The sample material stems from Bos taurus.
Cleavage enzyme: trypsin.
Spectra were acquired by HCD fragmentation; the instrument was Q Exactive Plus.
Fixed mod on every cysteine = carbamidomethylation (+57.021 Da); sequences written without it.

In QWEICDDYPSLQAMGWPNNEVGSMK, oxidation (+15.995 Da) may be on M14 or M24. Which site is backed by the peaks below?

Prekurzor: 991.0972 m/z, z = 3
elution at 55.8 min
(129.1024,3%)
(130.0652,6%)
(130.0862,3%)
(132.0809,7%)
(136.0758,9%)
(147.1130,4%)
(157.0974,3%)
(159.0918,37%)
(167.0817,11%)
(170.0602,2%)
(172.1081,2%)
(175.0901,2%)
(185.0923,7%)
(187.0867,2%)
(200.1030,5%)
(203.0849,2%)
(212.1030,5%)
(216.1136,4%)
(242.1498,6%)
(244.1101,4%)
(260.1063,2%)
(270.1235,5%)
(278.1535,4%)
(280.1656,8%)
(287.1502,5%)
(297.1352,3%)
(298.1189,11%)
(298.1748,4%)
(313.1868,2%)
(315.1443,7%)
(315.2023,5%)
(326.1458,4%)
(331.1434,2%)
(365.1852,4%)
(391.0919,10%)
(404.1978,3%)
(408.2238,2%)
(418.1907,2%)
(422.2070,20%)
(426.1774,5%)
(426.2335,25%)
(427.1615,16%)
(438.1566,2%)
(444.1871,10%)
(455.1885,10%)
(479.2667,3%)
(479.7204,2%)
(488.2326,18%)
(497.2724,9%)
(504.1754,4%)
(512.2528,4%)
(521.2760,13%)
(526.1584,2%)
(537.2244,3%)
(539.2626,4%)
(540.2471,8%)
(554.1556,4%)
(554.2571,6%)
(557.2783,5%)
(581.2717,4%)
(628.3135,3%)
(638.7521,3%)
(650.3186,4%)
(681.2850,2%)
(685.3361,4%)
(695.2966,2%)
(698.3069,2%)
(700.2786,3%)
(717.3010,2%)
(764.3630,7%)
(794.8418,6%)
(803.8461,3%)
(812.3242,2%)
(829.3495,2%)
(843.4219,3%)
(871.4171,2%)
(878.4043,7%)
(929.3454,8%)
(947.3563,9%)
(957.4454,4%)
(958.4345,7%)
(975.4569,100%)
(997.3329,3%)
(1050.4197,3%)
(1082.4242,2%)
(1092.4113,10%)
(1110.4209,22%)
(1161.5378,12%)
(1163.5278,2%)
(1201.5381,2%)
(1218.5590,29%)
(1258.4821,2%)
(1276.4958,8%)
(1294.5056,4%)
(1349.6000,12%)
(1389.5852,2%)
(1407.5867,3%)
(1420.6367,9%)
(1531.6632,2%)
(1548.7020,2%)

M14 accounts for y4 at 422.2070, y9 at 975.4569 and y11 at 1218.5590, which M24 cannot do. The position is M14, as in QWEICDDYPSLQAM(+15.99)GWPNNEVGSMK.

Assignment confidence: 0.99
Ions assigned: 129.1024: y1-H2O, 130.0862: y1-NH3, 136.0758: Y immonium, 147.1130: y1, 157.0974: internal-VG, 159.0918: W immonium, 167.0817: internal-PS-H2O, 172.1081: internal-QA-CO, 185.0923: internal-PS, 200.1030: internal-QA, 212.1030: internal-PN, 216.1136: internal-GW-CO, 242.1498: internal-LQ, 244.1101: internal-GW, 278.1535: y2, 280.1656: internal-PSL-H2O, 287.1502: a2, 297.1352: b2-H2O, 298.1189: b2-NH3, 298.1748: internal-PSL, 313.1868: internal-LQA, 315.1443: b2, 326.1458: internal-PNN, 365.1852: y3, 391.0919: internal-CDD, 404.1978: y4-H2O, 422.2070: y4, 426.1774: b3-H2O, 426.2335: internal-PSLQ, 427.1615: b3-NH3, 444.1871: b3, 455.1885: internal-PNNE, 479.7204: y9-NH3++, 488.2326: y9++, 497.2724: internal-PSLQA, 504.1754: internal-ICDD, 521.2760: y5, 539.2626: b4-H2O, 540.2471: b4-NH3, 554.1556: internal-CDDY, 554.2571: internal-PNNEV, 581.2717: y10++, 650.3186: y6, 700.2786: b5-NH3, 717.3010: b5, 764.3630: y7, 878.4043: y8, 929.3454: b7-H2O, 947.3563: b7, 957.4454: y9-H2O, 958.4345: y9-NH3, 975.4569: y9, 1082.4242: a8, 1092.4113: b8-H2O, 1110.4209: b8, 1161.5378: y10, 1201.5381: y11-NH3, 1218.5590: y11, 1276.4958: b10-H2O, 1294.5056: b10, 1389.5852: b11-H2O, 1407.5867: b11